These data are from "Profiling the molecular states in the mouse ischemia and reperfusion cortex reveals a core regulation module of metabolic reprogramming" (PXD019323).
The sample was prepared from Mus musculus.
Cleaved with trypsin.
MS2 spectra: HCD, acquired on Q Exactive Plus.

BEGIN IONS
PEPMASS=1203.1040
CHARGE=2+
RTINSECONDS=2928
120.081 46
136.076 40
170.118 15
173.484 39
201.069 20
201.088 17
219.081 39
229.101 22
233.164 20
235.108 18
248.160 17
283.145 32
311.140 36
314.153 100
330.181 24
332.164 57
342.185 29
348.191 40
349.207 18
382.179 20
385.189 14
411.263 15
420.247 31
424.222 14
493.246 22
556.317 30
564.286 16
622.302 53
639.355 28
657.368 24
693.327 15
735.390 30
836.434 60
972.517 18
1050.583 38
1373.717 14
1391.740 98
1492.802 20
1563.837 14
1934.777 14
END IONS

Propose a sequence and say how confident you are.
MSLFYAEATPMLK(hib)TLSDATTK
Posterior probability: 90%

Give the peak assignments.
| m/z | ion |
|---|---|
| 314.153 | b3-H2O |
| 1391.740 | y12 |
| 836.434 | y8 |
| 332.164 | b3 |
| 622.302 | y6 |
| 120.081 | immonium F |
| 136.076 | immonium Y |
| 348.191 | int. SLF |
| 219.081 | b2 |
| 1050.583 | y9 |
| 311.140 | int. FY |
| 283.145 | int. FY-CO |
| 420.247 | y4 |
| 735.390 | y7 |
| 556.317 | int. PMLK(hib) |
| 342.185 | int. PML |
| 330.181 | int. SLF-H2O |
| 657.368 | int. PMLK(hib)T |
| 229.101 | int. PM |
| 201.069 | b2-H2O |
| 382.179 | int. FYA |
| 1492.802 | y13 |
| 235.108 | int. YA |
| 349.207 | y3 |
| 248.160 | y2 |
| 201.088 | int. AE |
| 1373.717 | y12-H2O |
| 1563.837 | y14 |
| 424.222 | int. LFY |

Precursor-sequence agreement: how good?
The error is +1.2 ppm, given a calculated m/z of 1203.1026.

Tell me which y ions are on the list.
y2, y3, y4, y6, y7, y8, y9, y12, y13 and y14.